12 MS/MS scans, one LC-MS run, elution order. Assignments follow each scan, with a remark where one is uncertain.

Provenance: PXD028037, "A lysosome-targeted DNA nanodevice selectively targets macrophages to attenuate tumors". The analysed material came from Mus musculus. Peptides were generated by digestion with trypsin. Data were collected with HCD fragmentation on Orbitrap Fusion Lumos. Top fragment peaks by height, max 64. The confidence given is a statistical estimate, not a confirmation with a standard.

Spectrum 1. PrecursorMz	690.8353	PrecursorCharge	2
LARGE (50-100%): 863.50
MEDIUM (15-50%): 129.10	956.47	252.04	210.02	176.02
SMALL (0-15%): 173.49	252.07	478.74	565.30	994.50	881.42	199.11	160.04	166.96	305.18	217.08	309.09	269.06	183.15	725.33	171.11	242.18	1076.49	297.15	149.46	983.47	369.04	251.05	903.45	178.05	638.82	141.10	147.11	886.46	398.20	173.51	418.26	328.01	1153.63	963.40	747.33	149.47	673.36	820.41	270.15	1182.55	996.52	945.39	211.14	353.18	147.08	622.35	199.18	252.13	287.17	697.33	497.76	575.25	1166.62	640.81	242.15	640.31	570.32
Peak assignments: 171.11 -> a2; 199.11 -> b2; 242.15 -> a3; 252.13 -> b3-H2O; 270.15 -> b3; 287.17 -> y3-H2O; 305.18 -> y3; 398.20 -> b4; 418.26 -> y4; 640.31 -> y12²⁺; 640.81 -> y12²⁺ M+1; 747.33 -> b7; 820.41 -> y8; 945.39 -> b9-H2O; 963.40 -> b9; 983.47 -> y9; 1076.49 -> b10; 1182.55 -> y11
Interpretation: TPAQYDASELKAS
Confidence: 99%
Precursor mass error: -0.6 ppm
Intensity explained: 16%
Backbone bonds with an ion: 8 of 12
Species: Mus musculus

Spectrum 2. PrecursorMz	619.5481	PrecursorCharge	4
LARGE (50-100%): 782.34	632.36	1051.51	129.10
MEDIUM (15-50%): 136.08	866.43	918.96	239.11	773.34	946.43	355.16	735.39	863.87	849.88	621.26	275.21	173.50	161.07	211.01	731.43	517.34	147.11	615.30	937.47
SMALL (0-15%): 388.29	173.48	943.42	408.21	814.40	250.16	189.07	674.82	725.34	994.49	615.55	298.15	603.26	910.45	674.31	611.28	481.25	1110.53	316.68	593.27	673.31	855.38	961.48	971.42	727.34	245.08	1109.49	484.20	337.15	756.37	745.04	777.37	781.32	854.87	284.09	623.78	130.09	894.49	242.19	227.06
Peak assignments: 129.10 -> y1-H2O; 130.09 -> y1-NH3; 136.08 -> immonium Y; 147.11 -> y1; 227.06 -> b2-H2O; 239.11 -> internal-TH; 242.19 -> internal-IK; 245.08 -> b2; 250.16 -> y4-H2O²⁺; 275.21 -> y2; 284.09 -> b3-H2O; 316.68 -> y5²⁺; 388.29 -> y3; 484.20 -> b5-H2O; 517.34 -> y4; 615.30 -> prec-NH3⁴⁺; 615.55 -> prec-NH3⁴⁺ M+1; 621.26 -> b6-H2O; 623.78 -> b11-H2O²⁺; 632.36 -> y5; 727.34 -> internal-PIDYHT; 731.43 -> y6; 756.37 -> y12²⁺; 782.34 -> b14-H2O²⁺; 863.87 -> b15-H2O²⁺; 894.49 -> y7; 918.96 -> y15²⁺; 946.43 -> b9-H2O; 971.42 -> b17-NH3²⁺; 1109.49 -> b10-H2O
Interpretation: EN(deam)GVTHPIDYHTTDYVDEIKK
Confidence: 95%
Precursor mass error: +1.3 ppm
Intensity explained: 55%
Backbone bonds with an ion: 10 of 20
Species: Mus musculus

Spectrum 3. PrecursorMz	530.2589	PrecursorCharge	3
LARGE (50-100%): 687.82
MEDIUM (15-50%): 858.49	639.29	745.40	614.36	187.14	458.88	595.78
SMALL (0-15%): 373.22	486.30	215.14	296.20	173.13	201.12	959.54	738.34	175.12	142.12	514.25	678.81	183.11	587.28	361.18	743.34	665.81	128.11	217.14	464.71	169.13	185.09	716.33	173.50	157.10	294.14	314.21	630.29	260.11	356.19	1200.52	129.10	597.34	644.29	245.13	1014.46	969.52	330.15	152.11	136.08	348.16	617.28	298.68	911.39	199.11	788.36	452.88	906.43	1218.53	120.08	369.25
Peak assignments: nothing assigned
Interpretation: no confident match

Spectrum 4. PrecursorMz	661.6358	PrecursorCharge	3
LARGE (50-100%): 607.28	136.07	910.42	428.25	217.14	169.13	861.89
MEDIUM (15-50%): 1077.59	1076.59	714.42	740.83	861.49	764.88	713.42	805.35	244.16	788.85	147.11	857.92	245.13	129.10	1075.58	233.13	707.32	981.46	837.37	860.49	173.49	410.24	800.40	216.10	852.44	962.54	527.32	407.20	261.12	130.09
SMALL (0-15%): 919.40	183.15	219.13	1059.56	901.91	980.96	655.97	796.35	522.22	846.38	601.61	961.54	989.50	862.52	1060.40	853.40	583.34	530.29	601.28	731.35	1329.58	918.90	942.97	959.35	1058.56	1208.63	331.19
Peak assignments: 129.10 -> y1-H2O; 130.09 -> y1-NH3; 136.07 -> immonium Y; 147.11 -> y1; 233.13 -> a2; 261.12 -> b2; 407.20 -> y3; 522.22 -> y4; 607.28 -> y15³⁺; 655.97 -> prec-NH3³⁺; 731.35 -> b12²⁺; 740.83 -> y12²⁺; 788.85 -> b13²⁺; 796.35 -> y13-H2O²⁺; 805.35 -> y13²⁺; 861.89 -> y14²⁺; 901.91 -> y15-NH3²⁺; 910.42 -> y15²⁺; 918.90 -> b15²⁺; 919.40 -> b15²⁺ M+1; 959.35 -> y7; 1060.40 -> y8
Interpretation: YPIEHGIITNWDDMEK and a sodium ion in place of a proton (+21.982 Da), position not fixed by the fragments
Confidence: 90%

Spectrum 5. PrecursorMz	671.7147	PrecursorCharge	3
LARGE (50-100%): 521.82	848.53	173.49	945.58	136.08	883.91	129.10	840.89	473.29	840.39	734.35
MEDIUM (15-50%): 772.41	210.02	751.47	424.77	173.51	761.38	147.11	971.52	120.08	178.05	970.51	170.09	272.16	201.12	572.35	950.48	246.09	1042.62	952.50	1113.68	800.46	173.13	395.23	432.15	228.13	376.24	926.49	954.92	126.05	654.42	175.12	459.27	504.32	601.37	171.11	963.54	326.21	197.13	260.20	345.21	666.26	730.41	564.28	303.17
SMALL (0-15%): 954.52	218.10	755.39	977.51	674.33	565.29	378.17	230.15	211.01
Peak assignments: 129.10 -> y1-H2O; 147.11 -> y1; 230.15 -> y2-H2O; 345.21 -> y3; 376.24 -> y7²⁺; 395.23 -> internal-VPTP; 424.77 -> y8²⁺; 432.15 -> internal-NDMA; 473.29 -> y9²⁺; 504.32 -> internal-PPPVL; 521.82 -> y10²⁺; 572.35 -> y11²⁺; 601.37 -> internal-PPPPVL; 654.42 -> y6; 751.47 -> y7; 772.41 -> b7; 848.53 -> y8; 945.58 -> y9; 952.50 -> b9-H2O; 970.51 -> b9; 971.52 -> b9 M+1
Interpretation: LKNDMAVPTPPPPPVLPTK at M+1
Confidence: 99%
Intensity explained: 41%
Backbone bonds with an ion: 9 of 18
Species: Mus musculus

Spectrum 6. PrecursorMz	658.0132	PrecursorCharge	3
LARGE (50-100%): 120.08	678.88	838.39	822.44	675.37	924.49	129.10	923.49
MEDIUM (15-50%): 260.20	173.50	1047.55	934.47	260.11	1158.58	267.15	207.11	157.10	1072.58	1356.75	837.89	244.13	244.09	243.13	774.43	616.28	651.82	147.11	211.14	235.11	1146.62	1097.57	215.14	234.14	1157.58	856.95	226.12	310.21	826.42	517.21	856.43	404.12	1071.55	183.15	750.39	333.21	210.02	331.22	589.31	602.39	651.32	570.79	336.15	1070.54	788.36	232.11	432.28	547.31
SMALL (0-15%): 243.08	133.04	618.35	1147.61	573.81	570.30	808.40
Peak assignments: 129.10 -> y1-H2O; 133.04 -> immonium C(cam); 147.11 -> y1; 232.11 -> a2; 260.11 -> b2; 260.20 -> y2; 310.21 -> internal-PIV; 404.12 -> internal-C(cam)EN; 517.21 -> internal-C(cam)ENI; 573.81 -> y10²⁺; 602.39 -> y5; 616.28 -> b5; 678.88 -> y12²⁺; 774.43 -> y7; 808.40 -> b7-H2O; 826.42 -> b7; 934.47 -> y8; 1047.55 -> y9; 1146.62 -> y10; 1356.75 -> y12
Interpretation: VC(cam)ENIPIVLC(cam)GN(deam)KVDIK
Confidence: 98%
Precursor mass error: +0.4 ppm
Intensity explained: 32%
Backbone bonds with an ion: 9 of 16
Species: Mus musculus

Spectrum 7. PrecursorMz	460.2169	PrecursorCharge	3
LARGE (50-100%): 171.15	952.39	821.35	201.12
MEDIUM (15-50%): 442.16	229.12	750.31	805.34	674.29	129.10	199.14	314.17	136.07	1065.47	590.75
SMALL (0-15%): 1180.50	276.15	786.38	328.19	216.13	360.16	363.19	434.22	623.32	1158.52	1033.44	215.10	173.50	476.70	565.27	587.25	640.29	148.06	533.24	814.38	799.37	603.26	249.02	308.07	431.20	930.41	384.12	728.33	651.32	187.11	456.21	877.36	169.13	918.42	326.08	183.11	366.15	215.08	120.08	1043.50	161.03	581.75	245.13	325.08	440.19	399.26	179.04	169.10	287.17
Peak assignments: nothing assigned
Interpretation: unknown

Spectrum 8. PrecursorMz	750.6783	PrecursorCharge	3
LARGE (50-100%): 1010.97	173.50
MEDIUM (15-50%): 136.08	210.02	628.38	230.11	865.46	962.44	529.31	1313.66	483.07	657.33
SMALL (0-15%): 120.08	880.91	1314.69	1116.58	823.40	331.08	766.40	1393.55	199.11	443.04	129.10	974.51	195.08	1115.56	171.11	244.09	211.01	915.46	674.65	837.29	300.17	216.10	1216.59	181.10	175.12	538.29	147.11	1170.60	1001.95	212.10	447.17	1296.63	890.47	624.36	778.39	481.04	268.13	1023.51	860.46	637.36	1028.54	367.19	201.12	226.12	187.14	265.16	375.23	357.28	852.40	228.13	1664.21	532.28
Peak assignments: 129.10 -> y1-H2O; 136.08 -> immonium Y; 147.11 -> y1; 216.10 -> a2; 244.09 -> b2; 375.23 -> y3; 538.29 -> y4; 637.36 -> y5; 657.33 -> y11²⁺; 766.40 -> y6; 837.29 -> b7; 865.46 -> y7; 1115.56 -> y9; 1296.63 -> y11-NH3; 1313.66 -> y11
Interpretation: NEDEEGYVPTSYVEVYLDK at M+1
Confidence: 99%
Intensity explained: 22%
Backbone bonds with an ion: 10 of 18
Species: Mus musculus

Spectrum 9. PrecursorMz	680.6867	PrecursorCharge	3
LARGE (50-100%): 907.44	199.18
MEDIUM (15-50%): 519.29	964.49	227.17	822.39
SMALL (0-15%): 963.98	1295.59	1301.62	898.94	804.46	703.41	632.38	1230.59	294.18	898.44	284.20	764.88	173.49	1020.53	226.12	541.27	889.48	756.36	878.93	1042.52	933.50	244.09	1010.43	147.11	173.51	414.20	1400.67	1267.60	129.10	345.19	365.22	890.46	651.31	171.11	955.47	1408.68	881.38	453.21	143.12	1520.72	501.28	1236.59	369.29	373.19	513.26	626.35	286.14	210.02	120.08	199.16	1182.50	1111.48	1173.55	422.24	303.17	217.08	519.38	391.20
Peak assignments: 120.08 -> immonium F; 129.10 -> y1-H2O; 143.12 -> internal-IG-CO; 147.11 -> y1; 171.11 -> internal-IG; 199.18 -> a2; 226.12 -> internal-PGA; 227.17 -> b2; 244.09 -> internal-DQ; 284.20 -> b3; 286.14 -> internal-GLD; 294.18 -> y2; 365.22 -> y3; 373.19 -> internal-PGAF; 414.20 -> internal-GLDQ; 422.24 -> y4; 519.29 -> y5; 632.38 -> y6; 651.31 -> y13²⁺; 703.41 -> y7; 756.36 -> y15-NH3²⁺; 764.88 -> y15²⁺; 804.46 -> y8; 822.39 -> y16²⁺; 878.93 -> y17²⁺; 898.44 -> y18-H2O²⁺; 898.94 -> y18-NH3²⁺; 907.44 -> y18²⁺; 955.47 -> y9; 963.98 -> y19²⁺; 964.49 -> y19²⁺ M+1; 1020.53 -> prec²⁺; 1042.52 -> y10; 1173.55 -> y11; 1230.59 -> y12; 1236.59 -> b12; 1301.62 -> y13; 1400.67 -> y14; 1408.68 -> b14
Interpretation: IIGLDQVAGMSETALPGAFK with a sodium ion in place of a proton (+21.982 Da); the site is not settled
Confidence: 90%
Species: Mus musculus

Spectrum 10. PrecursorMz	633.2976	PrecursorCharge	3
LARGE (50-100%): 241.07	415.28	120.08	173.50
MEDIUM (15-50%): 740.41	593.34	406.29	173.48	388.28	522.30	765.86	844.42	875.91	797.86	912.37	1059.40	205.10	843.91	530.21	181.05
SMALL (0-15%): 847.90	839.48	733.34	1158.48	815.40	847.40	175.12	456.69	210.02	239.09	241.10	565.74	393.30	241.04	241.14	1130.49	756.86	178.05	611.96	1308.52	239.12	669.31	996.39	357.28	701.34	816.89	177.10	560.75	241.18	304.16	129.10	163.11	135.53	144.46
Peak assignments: 120.08 -> immonium F; 175.12 -> y1; 177.10 -> a2; 205.10 -> b2; 304.16 -> b3; 522.30 -> y4; 593.34 -> y5; 611.96 -> prec-CH4SO³⁺; 669.31 -> y11²⁺; 701.34 -> y12-CH4SO²⁺; 733.34 -> y12²⁺; 740.41 -> y6; 765.86 -> y13-CH4SO²⁺; 797.86 -> y13²⁺; 815.40 -> y14-CH4SO²⁺; 839.48 -> y7; 843.91 -> y15-CH4SO²⁺; 844.42 -> y15-CH4SO²⁺ M+1; 847.40 -> y14²⁺; 847.90 -> y14²⁺ M+1; 875.91 -> y15²⁺; 912.37 -> b8; 1059.40 -> b9; 1158.48 -> b10
Interpretation: FGVEQDVDM(ox)VFASFIR, carrying a sodium ion in place of a proton (+21.982 Da) at an undetermined site
Confidence: 90%
Species: Mus musculus

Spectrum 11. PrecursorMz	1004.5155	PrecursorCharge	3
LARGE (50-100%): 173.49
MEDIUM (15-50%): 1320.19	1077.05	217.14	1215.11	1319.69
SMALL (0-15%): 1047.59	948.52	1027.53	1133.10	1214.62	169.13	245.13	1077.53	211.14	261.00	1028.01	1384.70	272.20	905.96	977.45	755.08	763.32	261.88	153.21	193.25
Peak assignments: 217.14 -> a2; 245.13 -> b2; 905.96 -> y16²⁺; 948.52 -> y9; 1047.59 -> y10; 1133.10 -> y20²⁺; 1214.62 -> y21²⁺; 1215.11 -> y21²⁺ M+1; 1319.69 -> y23²⁺; 1320.19 -> y23²⁺ M+1
Interpretation: LMEPIYLVEIQC(cam)PEQVVGGIYGVLNR with a sodium ion in place of a proton (+21.982 Da) (unlocalised)
Confidence: 40%

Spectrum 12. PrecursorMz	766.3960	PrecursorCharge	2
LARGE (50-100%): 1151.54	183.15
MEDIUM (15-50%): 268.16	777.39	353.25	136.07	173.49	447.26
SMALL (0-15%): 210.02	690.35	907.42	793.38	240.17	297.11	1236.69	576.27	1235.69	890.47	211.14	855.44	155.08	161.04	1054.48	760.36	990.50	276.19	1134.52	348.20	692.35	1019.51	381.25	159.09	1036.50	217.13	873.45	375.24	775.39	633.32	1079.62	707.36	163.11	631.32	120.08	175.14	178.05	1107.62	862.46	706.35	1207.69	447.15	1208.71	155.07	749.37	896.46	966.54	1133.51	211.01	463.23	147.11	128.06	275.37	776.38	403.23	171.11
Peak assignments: nothing assigned
Interpretation: no peptide assigned